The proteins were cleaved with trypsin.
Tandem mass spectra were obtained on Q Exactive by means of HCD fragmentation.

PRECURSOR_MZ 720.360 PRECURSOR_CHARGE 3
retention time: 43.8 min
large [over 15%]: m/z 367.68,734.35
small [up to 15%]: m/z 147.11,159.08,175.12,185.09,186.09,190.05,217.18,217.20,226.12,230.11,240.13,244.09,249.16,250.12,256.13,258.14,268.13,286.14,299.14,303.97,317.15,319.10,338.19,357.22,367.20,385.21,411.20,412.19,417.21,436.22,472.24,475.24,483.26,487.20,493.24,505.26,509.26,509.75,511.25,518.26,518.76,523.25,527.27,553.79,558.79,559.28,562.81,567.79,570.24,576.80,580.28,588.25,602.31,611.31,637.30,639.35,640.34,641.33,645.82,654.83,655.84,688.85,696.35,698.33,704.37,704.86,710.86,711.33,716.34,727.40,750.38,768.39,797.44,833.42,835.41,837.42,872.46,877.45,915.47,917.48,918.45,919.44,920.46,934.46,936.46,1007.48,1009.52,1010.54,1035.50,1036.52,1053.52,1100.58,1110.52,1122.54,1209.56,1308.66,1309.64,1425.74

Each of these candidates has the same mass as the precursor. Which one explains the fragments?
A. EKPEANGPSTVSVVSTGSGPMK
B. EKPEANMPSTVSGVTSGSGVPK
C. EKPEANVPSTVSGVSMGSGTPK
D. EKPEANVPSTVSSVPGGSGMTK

D
Looking at matched b and y ions, we get 2 for A, 2 for B, 9 for C and 18 for D.

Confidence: 99%
Fragment annotation:
y1+ 147.11
PS internal 185.09
AN internal 186.09
b2-H2O+ 240.13
b2+ 258.14
PST-H2O internal 268.13
PST internal 286.14
PGGS internal 299.14
y8++ 367.68
VPST internal 385.21
PEAN internal 412.19
y9++ 417.21
y4+ 436.22
PSTVS internal 472.24
PEANV internal 511.25
b10-H2O++ 518.26
b10-NH3++ 518.76
y5+ 523.25
b10++ 527.27
b11-H2O++ 567.79
b11++ 576.80
y6+ 580.28
b12-H2O++ 611.31
y7+ 637.30
b13-H2O++ 654.83
y15++ 696.35
y8-H2O+ 716.34
y8+ 734.35
b7-H2O+ 750.38
b7+ 768.39
y9+ 833.42
y10+ 920.46
b9-H2O+ 934.46
y11+ 1007.48
b10-H2O+ 1035.50
b10+ 1053.52
b13-NH3+ 1309.64
b14+ 1425.74